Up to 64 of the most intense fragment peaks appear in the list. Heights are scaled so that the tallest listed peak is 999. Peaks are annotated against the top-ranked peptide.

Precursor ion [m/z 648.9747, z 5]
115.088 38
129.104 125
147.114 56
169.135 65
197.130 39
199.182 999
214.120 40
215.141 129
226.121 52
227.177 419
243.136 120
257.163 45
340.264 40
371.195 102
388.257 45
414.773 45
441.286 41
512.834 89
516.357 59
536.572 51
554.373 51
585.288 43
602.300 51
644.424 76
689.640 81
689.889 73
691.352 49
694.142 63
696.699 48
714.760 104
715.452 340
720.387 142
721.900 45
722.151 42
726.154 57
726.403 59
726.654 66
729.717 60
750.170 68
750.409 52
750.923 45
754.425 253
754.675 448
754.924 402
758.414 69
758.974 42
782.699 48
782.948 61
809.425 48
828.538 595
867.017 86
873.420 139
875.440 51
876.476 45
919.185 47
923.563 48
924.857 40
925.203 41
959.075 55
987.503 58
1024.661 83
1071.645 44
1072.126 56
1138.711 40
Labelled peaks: y1+ +K 147.11 | y3+ +IQ 388.26 | y4+ +K 516.36 | y5+ +Q 644.42 | y6+ +A 715.45 | y7+ +I 828.54 | y7++ 414.77 | y9+ +PV 1024.66 | y9++ 512.83 | y10+ +N 1138.71 | y13++ +HLK 758.97 | y15++ +SE 867.02 | y16++ +L 923.56 | y17++ +A 959.08 | y19++ +PQ 1071.65 | y19+++ 714.76 | y24+++ 924.86 | b2+ +LI 227.18 | b3+ +L 340.26 | b13++ 754.92 | y1-H2O+ 129.10 | y2-H2O+ 257.16 | a2+ 199.18 | int(PV-CO) 169.14 | int(PV) 197.13 | int(LE-CO) 215.14 | int(PQ) 226.12 | int(LE) 243.14 | int(LEQ) 371.20 | int(IAQK) 441.29
Peptide: LILEQMQKDPQALSEHLKNPVIAQKIQK
Confidence: 0.99
Close rivals: nothing close
Mods: none; Elemental formula: C144H246N40O42S; Mass error: +9.5 ppm; Cleavages seen: 16 of 27; Taxon: Homo sapiens

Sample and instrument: The sample analysed here came from Homo sapiens. For digestion, trypsin was used. Fragment ions were generated by HCD.